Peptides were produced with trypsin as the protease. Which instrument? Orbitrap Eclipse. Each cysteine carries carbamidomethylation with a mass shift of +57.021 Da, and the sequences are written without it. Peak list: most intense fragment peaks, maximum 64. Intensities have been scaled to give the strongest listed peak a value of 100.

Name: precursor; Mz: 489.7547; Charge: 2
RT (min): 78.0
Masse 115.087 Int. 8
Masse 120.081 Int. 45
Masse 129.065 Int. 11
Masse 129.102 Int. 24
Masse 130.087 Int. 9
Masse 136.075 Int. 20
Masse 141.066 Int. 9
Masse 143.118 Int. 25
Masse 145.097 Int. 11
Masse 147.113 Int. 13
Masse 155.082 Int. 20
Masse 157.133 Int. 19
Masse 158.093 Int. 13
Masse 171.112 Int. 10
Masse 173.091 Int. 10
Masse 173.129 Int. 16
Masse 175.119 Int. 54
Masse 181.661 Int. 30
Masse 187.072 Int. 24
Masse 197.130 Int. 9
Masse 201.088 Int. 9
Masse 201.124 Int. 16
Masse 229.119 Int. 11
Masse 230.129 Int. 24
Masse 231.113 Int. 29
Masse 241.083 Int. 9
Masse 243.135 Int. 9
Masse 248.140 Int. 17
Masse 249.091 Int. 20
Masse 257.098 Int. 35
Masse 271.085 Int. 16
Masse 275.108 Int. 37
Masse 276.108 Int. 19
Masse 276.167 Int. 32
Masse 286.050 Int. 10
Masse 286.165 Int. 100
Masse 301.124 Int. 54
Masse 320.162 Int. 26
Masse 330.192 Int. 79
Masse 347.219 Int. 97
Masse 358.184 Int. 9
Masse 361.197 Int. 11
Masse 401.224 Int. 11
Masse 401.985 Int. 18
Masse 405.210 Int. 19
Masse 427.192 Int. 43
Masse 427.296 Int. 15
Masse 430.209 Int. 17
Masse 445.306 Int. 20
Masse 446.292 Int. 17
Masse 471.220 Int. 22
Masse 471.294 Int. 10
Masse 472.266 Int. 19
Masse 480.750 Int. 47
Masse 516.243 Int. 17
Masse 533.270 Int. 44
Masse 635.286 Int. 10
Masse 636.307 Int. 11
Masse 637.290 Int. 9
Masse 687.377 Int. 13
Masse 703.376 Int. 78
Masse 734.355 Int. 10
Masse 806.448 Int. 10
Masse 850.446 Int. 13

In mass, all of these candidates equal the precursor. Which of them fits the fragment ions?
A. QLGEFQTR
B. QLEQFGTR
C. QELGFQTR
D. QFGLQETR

It is D, QFGLQETR. Ion matches (b and y): 3 for A, 3 for B, 4 for C and 6 for D.

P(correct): 99%
Assignments:
y1: 175.119
y2: 276.167
y3: 405.210
y4: 533.270
y6: 703.376
y7: 850.446
y1-NH3: 158.093
y4-NH3: 516.243
a2: 248.140
parent-H2O^2: 480.750
Imm-F: 120.081